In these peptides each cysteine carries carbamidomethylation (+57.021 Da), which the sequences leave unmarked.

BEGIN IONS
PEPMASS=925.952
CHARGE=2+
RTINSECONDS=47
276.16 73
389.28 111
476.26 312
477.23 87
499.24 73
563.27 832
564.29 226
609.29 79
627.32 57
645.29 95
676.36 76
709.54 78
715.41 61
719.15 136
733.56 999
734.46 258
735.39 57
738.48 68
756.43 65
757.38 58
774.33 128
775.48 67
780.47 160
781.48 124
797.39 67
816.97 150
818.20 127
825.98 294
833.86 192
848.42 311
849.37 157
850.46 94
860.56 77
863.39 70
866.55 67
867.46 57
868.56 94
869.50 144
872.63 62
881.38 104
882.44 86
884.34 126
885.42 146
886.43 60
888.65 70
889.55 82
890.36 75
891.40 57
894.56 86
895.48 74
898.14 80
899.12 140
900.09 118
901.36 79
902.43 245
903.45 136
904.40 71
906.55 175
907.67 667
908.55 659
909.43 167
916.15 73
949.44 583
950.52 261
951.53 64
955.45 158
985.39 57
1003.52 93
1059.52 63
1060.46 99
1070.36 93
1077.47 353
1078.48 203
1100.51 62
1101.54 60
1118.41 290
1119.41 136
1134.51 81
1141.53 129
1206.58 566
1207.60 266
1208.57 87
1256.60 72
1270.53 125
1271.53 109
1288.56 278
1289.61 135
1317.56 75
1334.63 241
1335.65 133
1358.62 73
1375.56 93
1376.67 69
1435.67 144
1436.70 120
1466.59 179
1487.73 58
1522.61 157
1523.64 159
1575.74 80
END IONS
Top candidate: ISQSTQEQTDGLSSLTR
Assignment confidence: 0.99
Runners-up: none close
Molecular formula: C74H127N23O32 | Intensity explained: 64%
Assignments:
276.16	y2+
389.28	y3+
476.26	y4+
563.27	y5+
676.36	y6+
733.56	y7+
848.42	y8+
949.44	y9+
1077.47	y10+
1206.58	y11+
1334.63	y12+
1435.67	y13+
1522.61	y14+
825.98	y15++
869.50	y16++
645.29	b6+
774.33	b7+
902.43	b8+
1003.52	b9+
1118.41	b10+
1288.56	b12+
1375.56	b13+
1575.74	b15+
715.41	y7-H2O+
1059.52	y10-H2O+
1060.46	y10-NH3+
1317.56	y12-NH3+
499.24	b5-H2O+
627.32	b6-H2O+
756.43	b7-H2O+
884.34	b8-H2O+
885.42	b8-NH3+
985.39	b9-H2O+
1100.51	b10-H2O+
1270.53	b12-H2O+
1358.62	b13-NH3+
477.23	y4+ iso1
564.29	y5+ iso1
734.46	y7+ iso1
775.48	b7+ iso1
849.37	y8+ iso1
886.43	b8-NH3+ iso1
903.45	b8+ iso1
950.52	y9+ iso1
1078.48	y10+ iso1
1119.41	b10+ iso1
1207.60	y11+ iso1
1289.61	b12+ iso1
1335.65	y12+ iso1
1376.67	b13+ iso1
1436.70	y13+ iso1
1523.64	y14+ iso1

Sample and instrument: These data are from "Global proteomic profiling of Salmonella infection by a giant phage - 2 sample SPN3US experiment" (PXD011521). Enzyme used for proteolysis: trypsin. The measurements were made on LTQ Orbitrap Velos. Low-resolution MS/MS; allow 0.5 m/z on fragment masses.